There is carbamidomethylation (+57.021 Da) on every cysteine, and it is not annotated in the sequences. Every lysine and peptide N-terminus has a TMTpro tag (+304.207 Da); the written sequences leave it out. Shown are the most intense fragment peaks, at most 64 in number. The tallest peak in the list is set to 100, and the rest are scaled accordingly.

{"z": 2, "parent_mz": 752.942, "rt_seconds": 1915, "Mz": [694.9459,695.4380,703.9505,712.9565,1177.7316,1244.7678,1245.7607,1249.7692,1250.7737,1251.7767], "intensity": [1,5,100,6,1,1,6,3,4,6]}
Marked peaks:
703.9505 precursor-H3PO4²⁺
Proposed peptide: AELKLS[+79.9663]R
Confidence: 60%
Measured neutral mass: 1503.869 Da

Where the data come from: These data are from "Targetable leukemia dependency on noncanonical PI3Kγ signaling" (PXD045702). Taxon: Homo sapiens. Urea lysis, reduction/alkylation, LysC/trypsin digestion, TMTpro-18plex labelling, Fe-NTA phosphopeptide enrichment (mini-phos), StageTip desalting; nanoLC on Accucore C18 column, Orbitrap Fusion Lumos with FAIMSpro, high-resolution MS2. Sample details: extract: phosphopeptide enrichment (Fe-NTA). The digest was prepared with trypsin. Instrument and fragmentation method: Orbitrap Fusion Lumos, HCD.